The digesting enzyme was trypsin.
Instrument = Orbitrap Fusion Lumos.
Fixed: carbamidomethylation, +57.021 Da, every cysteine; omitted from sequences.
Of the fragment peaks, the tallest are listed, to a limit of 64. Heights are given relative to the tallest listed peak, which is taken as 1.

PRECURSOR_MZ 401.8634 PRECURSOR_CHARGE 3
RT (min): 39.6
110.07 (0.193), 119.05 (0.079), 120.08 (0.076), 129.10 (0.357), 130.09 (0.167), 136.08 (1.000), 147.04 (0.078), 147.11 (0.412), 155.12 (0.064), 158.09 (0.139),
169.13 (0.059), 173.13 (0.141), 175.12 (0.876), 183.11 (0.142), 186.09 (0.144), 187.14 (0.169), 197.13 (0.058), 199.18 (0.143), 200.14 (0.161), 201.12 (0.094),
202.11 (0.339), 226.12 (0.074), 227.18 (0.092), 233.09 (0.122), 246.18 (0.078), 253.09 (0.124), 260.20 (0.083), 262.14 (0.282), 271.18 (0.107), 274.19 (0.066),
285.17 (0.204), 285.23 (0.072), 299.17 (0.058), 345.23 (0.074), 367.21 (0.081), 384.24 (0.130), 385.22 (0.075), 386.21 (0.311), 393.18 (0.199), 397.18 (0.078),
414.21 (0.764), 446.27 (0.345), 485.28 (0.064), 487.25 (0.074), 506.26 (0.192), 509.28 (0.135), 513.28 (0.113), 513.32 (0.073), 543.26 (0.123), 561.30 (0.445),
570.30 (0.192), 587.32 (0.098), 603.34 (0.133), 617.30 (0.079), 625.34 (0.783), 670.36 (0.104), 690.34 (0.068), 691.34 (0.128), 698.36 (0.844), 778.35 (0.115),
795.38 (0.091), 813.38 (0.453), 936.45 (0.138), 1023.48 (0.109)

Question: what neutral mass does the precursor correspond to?
Subtract 1.00728 from the m/z and multiply the result by 3: 1202.568 Da.

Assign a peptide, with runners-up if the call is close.
YNLDHDTAVR, probability 99%

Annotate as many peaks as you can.
- y1, 175.12
- y2, 274.19
- y3, 345.23
- y4, 446.27
- y5, 561.30
- y6, 698.36
- y7, 813.38
- y1-NH3, 158.09
- y7-H2O, 795.38
- y9-NH3, 1023.48
- immonium Y, 136.08

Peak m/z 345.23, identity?
Peak at m/z 345.23, assigned y3: the last 3 residues (AVR), charge 1+.